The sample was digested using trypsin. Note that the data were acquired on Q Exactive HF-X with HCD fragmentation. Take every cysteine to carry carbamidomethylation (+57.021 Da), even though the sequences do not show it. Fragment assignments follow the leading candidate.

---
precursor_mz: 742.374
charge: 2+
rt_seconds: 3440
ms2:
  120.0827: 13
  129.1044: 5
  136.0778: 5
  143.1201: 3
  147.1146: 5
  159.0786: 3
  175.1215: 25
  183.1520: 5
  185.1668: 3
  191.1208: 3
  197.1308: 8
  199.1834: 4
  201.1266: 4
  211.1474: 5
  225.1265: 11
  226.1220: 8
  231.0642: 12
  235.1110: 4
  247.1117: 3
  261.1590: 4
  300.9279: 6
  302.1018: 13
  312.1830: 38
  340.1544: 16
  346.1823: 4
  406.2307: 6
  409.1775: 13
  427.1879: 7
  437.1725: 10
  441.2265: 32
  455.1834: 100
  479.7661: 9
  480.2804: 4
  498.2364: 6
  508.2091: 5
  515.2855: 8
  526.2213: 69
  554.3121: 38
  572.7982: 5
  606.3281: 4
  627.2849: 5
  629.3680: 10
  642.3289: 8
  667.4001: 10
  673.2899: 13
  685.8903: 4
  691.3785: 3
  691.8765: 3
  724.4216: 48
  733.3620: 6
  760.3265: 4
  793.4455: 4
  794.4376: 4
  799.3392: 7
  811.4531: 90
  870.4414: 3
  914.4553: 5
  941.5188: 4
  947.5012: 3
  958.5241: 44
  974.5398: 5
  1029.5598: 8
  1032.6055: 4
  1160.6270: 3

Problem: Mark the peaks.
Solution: y_1+ at 175.1215, y_2+ at 312.1830, y_3+ at 441.2265, y_4+ at 554.3121, y_5+ at 667.4001, y_6+ at 724.4216, y_7+ at 811.4531, y_7++ at 406.2307, y_8+ at 958.5241, y_8++ at 479.7661, y_9+ at 1029.5598, y_9++ at 515.2855, y_10++ at 572.7982, b_2+ at 225.1265, b_3+ at 340.1544, b_4+ at 455.1834, b_5+ at 526.2213, b_6+ at 673.2899, b_7+ at 760.3265, y_7-H2O+ at 793.4455, b_4-H2O+ at 437.1725, b_5-H2O+ at 508.2091, b_8-H2O+ at 799.3392, a_2+ at 197.1308, a_4+ at 427.1879, precursor-H2O++ at 733.3620, internal-DD at 231.0642, internal-FS at 235.1110, internal-DDA at 302.1018, imm F at 120.0827

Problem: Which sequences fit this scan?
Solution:
1) [Gln->pyro-Glu]-QLDDAFSGIIEHR, secure

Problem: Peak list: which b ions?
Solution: b2, b3, b4, b5, b6 and b7.

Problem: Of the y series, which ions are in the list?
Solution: y1, y2, y3, y4, y5, y6, y7, y8, y9 and y10.

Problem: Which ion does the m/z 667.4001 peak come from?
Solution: For m/z 667.4001, the assignment is y_5+: the last 5 residues (IIEHR), charge 1+.

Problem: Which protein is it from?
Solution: 5-amino-6-ribitylamino-2,4(1H, 3H)-pyrimidinedione 5'-phosphate phosphatase (Promiscuous) (ribZC, A0A1D2KYN2, Brochothrix thermosphacta), residues 166 to 178.